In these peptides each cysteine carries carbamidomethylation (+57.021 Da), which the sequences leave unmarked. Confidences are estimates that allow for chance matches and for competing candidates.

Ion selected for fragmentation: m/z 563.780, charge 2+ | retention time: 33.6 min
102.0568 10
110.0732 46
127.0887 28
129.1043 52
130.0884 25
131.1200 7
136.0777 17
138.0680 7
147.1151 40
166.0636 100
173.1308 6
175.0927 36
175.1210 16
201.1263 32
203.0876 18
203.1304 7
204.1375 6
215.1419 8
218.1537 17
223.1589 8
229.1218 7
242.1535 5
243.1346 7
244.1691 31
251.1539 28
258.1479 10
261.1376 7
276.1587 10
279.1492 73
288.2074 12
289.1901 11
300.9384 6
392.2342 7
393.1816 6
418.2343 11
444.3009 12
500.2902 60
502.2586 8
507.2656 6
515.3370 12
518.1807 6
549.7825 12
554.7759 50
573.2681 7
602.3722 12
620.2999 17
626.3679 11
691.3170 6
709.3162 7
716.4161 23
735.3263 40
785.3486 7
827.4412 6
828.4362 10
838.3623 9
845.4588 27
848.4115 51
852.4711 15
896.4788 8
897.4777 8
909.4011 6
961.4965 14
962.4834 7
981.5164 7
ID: [Formyl]-HLIDSDEAAK
P(correct): 85%
Not ruled out: nothing close
Modified residues: formylation on the N-terminus
Intensity explained: 57%
Precursor neutral mass: 1125.545 Da
Residues whose order the peaks leave open: S5-D6
Marked peaks: 102.0568 (immonium E), 110.0732 (immonium H), 129.1043 (y1-H2O), 130.0884 (y1-NH3), 138.0680 (a1), 147.1151 (y1), 166.0636 (b1), 201.1263 (y2-NH3), 218.1537 (y2), 229.1218 (int(ID)), 251.1539 (a2), 261.1376 (b2-H2O), 279.1492 (b2), 289.1901 (y3), 392.2342 (b3), 418.2343 (y4), 507.2656 (b4), 554.7759 (precursor-H2O++), 620.2999 (y6), 691.3170 (b6-H2O), 709.3162 (b6), 735.3263 (y7), 838.3623 (b7), 848.4115 (y8), 909.4011 (b8), 961.4965 (y9)

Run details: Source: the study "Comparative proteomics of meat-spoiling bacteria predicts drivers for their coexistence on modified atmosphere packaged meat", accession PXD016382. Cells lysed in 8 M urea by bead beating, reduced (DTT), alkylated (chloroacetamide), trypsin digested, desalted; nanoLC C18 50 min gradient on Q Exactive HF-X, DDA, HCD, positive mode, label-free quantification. Conditions of this sample: material: bacterial cells; medium: meat simulation medium; time: exponential growth phase. For digestion, trypsin was used. Acquisition details: instrument Q Exactive HF-X, fragmentation HCD.